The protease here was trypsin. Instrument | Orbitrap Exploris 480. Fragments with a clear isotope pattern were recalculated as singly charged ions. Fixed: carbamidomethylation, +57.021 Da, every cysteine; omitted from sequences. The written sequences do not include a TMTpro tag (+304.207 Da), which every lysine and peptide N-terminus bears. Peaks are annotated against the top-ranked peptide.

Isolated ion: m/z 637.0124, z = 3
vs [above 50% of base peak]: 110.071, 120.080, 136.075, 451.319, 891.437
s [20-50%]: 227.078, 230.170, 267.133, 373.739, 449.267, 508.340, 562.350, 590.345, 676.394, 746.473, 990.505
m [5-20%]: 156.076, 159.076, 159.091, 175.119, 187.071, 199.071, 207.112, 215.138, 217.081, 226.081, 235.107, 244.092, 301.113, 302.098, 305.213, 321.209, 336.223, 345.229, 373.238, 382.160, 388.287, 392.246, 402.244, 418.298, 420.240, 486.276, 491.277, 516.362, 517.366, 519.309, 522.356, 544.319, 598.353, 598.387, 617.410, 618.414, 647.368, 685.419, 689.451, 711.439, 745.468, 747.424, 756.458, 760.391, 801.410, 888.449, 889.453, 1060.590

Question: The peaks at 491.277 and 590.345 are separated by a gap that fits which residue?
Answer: The gap is 99.068, which matches valine (V), residue mass 99.068.

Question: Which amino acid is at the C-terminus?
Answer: K, lysine.

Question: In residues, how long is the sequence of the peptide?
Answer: 12 residues.

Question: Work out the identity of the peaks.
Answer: y1 +K 451.319, y2 +F 598.387, y3 +S 685.419, y4 +A 756.458, b1 +D 420.240, b2 +A 491.277, b3 +V 590.345, b4 +G 647.368, b6 +ED 891.437, b7 +V 990.505, a1 392.246, a3 562.350, internal AS 159.076, internal GE 187.071, internal YA-CO 207.112, internal YA 235.107, internal GED 302.098, imm. F 120.080, imm. Y 136.075, whole tag 305.213

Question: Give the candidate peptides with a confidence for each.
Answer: DAVGEDVYASFK
Posterior probability: 99%

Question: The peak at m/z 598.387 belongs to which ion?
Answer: Peak at m/z 598.387, assigned y2: the last 2 residues (FK), charge 1+.

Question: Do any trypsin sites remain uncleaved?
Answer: Zero.